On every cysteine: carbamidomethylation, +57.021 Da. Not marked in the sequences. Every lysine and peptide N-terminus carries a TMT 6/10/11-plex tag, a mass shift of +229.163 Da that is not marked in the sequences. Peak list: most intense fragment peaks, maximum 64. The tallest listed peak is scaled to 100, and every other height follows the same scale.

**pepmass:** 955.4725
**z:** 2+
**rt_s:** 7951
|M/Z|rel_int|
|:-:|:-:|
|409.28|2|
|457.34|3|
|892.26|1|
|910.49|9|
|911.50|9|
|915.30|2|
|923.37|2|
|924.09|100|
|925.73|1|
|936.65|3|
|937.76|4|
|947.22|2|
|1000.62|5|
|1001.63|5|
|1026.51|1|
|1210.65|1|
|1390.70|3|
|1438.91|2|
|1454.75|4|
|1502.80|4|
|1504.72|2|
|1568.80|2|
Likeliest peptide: LNPM[Oxidation]AIDSPAMDFSR - toss-up
Interpreted peaks: 409.28 (y3), 910.49 (y8), 457.34 (b2), 1000.62 (b7)

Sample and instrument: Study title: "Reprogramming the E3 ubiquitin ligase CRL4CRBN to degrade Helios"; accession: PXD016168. Derived from Homo sapiens. Experimental condition: run type: fraction series; strain: Jurkat; material: cells; health: T-cell acute lymphoblastic leukemia cell line; time: 4 hours; tmt channels: vehicle (DMSO) x3, ALV1 1 µM, ALV2 1 µM; fraction: 17. Digested with trypsin. Fragmentation by CID; spectra measured on Orbitrap Fusion Lumos. Fragment tolerance: 0.5 m/z.